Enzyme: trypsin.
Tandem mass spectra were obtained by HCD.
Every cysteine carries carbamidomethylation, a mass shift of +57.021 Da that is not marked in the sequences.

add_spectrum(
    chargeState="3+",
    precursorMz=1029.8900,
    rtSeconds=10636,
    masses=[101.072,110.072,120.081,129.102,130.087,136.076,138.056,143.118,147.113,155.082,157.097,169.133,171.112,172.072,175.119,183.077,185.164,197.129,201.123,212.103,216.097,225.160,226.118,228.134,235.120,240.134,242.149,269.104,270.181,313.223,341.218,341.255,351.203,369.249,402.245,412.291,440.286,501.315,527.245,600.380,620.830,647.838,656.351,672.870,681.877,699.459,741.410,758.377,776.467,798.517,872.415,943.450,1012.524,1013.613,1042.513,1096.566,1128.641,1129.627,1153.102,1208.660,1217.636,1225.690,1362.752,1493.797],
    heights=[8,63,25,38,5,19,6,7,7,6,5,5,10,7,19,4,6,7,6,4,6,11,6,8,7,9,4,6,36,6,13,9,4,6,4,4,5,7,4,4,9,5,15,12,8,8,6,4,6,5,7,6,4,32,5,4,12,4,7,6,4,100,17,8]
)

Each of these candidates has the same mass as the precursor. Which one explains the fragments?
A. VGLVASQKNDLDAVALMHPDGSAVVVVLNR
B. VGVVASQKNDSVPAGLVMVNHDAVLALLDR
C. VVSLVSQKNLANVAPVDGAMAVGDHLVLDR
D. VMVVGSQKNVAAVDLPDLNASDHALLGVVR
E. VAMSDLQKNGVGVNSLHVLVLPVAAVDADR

Answer: A
For the b and y ions, the match counts are 20 for A, 2 for B, 1 for C, 1 for D and 2 for E.

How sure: high
Ion assignments: imm. Q at 101.072, imm. H at 110.072, a2 at 129.102, GL-CO internal at 143.118, b2 at 157.097, GL internal at 171.112, y1 at 175.119, SQ internal at 216.097, LN internal at 228.134, HP internal at 235.120, AVA internal at 242.149, b3 at 270.181, GLVA internal at 341.218, a4 at 341.255, b4 at 369.249, y3 at 402.245, a5 at 412.291, b5 at 440.286, y4 at 501.315, PDGSAV internal at 527.245, y5 at 600.380, b12²⁺ at 620.830, b13-NH3²⁺ at 647.838, b13²⁺ at 656.351, y13-H2O²⁺ at 672.870, y13²⁺ at 681.877, y6 at 699.459, b15²⁺ at 741.410, y7 at 798.517, y10 at 1013.613, y11 at 1128.641, y22²⁺ at 1153.102, y12-NH3 at 1208.660, y12 at 1225.690, y13 at 1362.752, y14 at 1493.797